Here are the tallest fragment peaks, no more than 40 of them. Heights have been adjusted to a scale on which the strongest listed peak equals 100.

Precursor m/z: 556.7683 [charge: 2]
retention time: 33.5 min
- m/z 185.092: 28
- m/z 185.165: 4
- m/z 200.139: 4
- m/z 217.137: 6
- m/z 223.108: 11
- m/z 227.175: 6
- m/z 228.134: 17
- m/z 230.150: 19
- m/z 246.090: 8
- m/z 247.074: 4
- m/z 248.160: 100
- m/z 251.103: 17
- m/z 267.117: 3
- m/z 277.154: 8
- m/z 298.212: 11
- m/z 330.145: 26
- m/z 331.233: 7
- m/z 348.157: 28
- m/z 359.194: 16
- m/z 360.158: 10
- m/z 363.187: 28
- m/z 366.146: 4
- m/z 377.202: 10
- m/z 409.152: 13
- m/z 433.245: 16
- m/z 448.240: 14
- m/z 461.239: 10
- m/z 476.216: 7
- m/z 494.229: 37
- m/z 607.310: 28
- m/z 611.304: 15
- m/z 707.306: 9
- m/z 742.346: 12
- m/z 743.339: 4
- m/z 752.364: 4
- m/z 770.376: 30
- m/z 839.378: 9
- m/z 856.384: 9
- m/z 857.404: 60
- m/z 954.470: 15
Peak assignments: 248.16: y2 +TK, 363.19: y3 +D, 494.23: y4 +M, 607.31: y5 +I, 770.38: y6 +Y, 857.40: y7 +S, 954.47: y8 +P, 230.15: y2-H2O, 476.22: y4-H2O, 752.36: y6-H2O, 228.13: a3, 185.09: internal PS, 223.11: internal SY-CO, 247.07: internal MD, 251.10: internal SY, 277.15: internal YI, 330.15: internal PSY-H2O, 348.16: internal PSY, 360.16: internal IMD, 461.24: internal PSYI, 707.31: internal PSYIMD
Leading candidate: SAPSYIMDTK, 99%
PTMs: none
Formula: C48H77N11O17S
Monoisotopic mass: 1111.5220 Da
From protein: Letm1 RBD domain-containing protein (LMXM_21_1555, E9AVE2)
Residues: 151-160
Residues whose order the peaks leave open: S1-A2, T9-K10
Another precursor seems to contribute: AALNMYAETK, 2+, precursor 556.28. Ions: 377.20: y3, 448.24: y4, 611.30: y5, 742.35: y6, 856.38: y7

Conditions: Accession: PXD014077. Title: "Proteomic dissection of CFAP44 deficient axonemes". organism=Leishmania mexicana MHOM/GT/2001/U1103. The sample: strain: MHOM/GT/2001/U1103 Cas9 T7; material: flagellar skeletons (axonemes) of promastigotes; genotype: parental (Cas9 T7); extract: detergent- and salt-insoluble flagellar skeleton fraction. enzyme=trypsin. Fragment spectra were generated by HCD and measured on Q Exactive.